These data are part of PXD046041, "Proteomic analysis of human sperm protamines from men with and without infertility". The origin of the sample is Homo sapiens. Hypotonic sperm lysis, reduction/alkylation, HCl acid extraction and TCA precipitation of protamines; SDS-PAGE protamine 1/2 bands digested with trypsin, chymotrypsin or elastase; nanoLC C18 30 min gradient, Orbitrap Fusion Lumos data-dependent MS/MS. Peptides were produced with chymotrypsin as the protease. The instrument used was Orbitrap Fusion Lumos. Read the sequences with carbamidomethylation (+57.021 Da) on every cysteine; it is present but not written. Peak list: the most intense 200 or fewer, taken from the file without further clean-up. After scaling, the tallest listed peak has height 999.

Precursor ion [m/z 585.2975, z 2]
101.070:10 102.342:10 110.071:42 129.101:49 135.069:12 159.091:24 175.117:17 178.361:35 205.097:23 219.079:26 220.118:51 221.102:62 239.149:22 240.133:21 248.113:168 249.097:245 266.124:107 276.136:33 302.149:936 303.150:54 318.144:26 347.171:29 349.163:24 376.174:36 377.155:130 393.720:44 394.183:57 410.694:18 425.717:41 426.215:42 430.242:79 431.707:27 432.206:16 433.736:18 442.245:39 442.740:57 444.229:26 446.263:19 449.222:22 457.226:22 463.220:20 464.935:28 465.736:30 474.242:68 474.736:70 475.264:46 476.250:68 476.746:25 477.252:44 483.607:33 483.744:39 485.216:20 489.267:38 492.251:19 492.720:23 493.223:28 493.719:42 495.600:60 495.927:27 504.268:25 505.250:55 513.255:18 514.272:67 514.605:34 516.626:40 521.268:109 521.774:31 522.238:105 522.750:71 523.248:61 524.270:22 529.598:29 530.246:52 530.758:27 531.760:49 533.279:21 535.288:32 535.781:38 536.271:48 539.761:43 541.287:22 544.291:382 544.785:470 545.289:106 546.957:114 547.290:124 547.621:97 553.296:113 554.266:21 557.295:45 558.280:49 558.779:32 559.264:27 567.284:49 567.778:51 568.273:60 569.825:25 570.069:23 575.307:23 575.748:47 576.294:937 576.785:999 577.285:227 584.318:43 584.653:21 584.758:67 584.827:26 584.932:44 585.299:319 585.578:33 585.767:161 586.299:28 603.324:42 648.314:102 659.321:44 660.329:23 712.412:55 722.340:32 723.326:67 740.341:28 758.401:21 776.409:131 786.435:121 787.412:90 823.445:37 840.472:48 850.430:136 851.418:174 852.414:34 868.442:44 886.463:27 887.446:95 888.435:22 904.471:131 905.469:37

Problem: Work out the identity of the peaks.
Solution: 205.10 (y1), 302.15 (y2), 430.24 (y3), 648.31 (y5), 776.41 (y6), 904.47 (y7), 521.27 (y8++), 266.12 (b2), 394.18 (b3), 740.34 (b6), 868.44 (b7), 559.26 (y4-H2O), 584.32 (y5-CH4SO), 712.41 (y6-CH4SO), 840.47 (y7-CH4SO), 887.45 (y7-NH3), 444.23 (y7-NH3++), 489.27 (y8-CH4SO++), 248.11 (b2-H2O), 249.10 (b2-NH3), 376.17 (b3-H2O), 377.16 (b3-NH3), 504.27 (b4-H2O), 505.25 (b4-NH3), 575.31 (b5-H2O), 722.34 (b6-H2O), 723.33 (b6-NH3), 850.43 (b7-H2O), 851.42 (b7-NH3), 425.72 (b7-H2O++), 426.22 (b7-NH3++), 474.24 (b8-H2O++), 474.74 (b8-NH3++), 101.07 (a1), 553.30 (p-CH4SO++), 576.29 (p-H2O++), 576.79 (p-NH3++), 585.30 (p++), 219.08 (internal AM[Oxidation]), 276.14 (internal M[Oxidation]K), 347.17 (internal KAM[Oxidation]), 475.26 (internal KAM[Oxidation]K), 110.07 (immonium H), 159.09 (immonium W), 303.15 (y2 M+1), 521.77 (y8++ M+1), 577.29 (p-NH3++ M+1), 852.41 (b7-NH3 M+1), 905.47 (y7 M+1)

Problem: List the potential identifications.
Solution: QHQKAM[Oxidation]KPW (99%)